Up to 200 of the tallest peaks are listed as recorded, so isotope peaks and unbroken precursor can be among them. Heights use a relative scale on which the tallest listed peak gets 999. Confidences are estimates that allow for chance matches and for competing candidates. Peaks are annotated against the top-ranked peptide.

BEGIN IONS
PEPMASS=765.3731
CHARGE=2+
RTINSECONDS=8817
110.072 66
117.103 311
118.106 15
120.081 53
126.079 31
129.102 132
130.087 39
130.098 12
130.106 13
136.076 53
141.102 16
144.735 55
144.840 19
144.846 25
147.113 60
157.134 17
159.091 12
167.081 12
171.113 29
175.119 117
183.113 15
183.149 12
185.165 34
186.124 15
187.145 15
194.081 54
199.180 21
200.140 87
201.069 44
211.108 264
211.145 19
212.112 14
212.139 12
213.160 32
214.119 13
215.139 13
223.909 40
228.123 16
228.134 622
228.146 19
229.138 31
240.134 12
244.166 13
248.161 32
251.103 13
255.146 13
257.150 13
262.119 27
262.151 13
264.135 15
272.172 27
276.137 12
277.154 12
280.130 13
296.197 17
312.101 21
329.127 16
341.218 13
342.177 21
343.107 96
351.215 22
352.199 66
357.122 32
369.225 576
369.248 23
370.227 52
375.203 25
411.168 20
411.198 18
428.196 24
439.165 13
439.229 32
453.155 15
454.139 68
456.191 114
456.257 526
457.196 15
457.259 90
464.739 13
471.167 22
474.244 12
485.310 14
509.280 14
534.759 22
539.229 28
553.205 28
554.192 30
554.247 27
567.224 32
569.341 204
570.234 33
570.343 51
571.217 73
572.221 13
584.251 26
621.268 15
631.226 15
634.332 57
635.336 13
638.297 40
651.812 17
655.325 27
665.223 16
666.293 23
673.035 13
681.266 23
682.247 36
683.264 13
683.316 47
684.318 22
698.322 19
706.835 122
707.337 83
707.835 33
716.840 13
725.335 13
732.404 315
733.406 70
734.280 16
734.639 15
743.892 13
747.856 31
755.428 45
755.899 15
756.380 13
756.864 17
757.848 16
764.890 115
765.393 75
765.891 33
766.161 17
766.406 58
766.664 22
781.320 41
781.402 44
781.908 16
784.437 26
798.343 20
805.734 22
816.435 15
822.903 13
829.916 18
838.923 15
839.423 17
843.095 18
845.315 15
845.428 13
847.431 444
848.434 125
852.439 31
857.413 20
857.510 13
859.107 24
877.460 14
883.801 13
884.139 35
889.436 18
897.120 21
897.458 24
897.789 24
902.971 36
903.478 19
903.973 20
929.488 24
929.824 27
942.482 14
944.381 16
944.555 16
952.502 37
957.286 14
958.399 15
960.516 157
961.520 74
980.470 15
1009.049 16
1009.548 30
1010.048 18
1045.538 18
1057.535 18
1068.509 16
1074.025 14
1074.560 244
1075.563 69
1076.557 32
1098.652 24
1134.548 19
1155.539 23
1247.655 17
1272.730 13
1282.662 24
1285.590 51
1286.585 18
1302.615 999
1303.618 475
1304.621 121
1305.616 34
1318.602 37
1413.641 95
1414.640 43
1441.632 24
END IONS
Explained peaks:
immonium Y	136.08
y1	175.12
a2	200.14
b2-NH3	211.11
b2-NH3+i	212.11
b2	228.13
b2+i	229.14
y2-NH3	255.15
y2	272.17
int(YI)	277.15
int(QC[Nethylmaleimide]-CO)	329.13
int(C[Nethylmaleimide]N)	343.11
y3-H2O	351.22
y3-NH3	352.20
int(QC[Nethylmaleimide])	357.12
y3	369.23
y3+i	370.23
a3	428.20
b3-NH3	439.17
y4-NH3	439.23
b3	456.19
y4	456.26
b3+i	457.20
y4+i	457.26
int(QC[Nethylmaleimide]N)	471.17
b4-NH3	553.21
y5	569.34
b4	570.23
y5+i	570.34
int(C[Nethylmaleimide]NLD)	571.22
int(C[Nethylmaleimide]NLD)+i	572.22
int(QC[Nethylmaleimide]NL)	584.25
y10^2	651.81
a5	655.33
b5-NH3	666.29
b5	683.32
b5+i	684.32
y11-H2O^2	706.84
y11-H2O^2+i	707.34
y11-H2O^2+2i	707.84
y6	732.40
y6+i	733.41
precursor-NH3^2	756.86
b6-NH3	781.32
b6	798.34
y7	847.43
y7+i	848.43
b7-NH3	944.38
y8	960.52
y8+i	961.52
y9-NH3	1057.54
y9	1074.56
y9+i	1075.56
y9+2i	1076.56
y10-NH3	1285.59
y10-NH3+i	1286.59
y10	1302.62
y10+i	1303.62
y10+2i	1304.62
y10+3i	1305.62
y11-NH3	1413.64
y11-NH3+i	1414.64
Top hit: VQC[Nethylmaleimide]NLDYISPPR, probability 0.99
Elemental formula: C67H104N18O21S | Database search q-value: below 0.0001 | Protein: Staphylococcal nuclease domain-containing protein 1 (Tudor-SN, Q9W0S7) | Position in protein: 430-441 | Species: Drosophila melanogaster | Measured neutral mass: 1528.732 Da | Order not fixed by the main ion series: V1-Q2

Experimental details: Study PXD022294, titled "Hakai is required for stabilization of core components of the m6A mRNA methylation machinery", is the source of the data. This sample is of Drosophila melanogaster origin. The sample: strain: S2R+; material: cells; genotype: control knockdown (lacZ dsRNA). Protease: trypsin. Measured on Q Exactive Plus (HCD).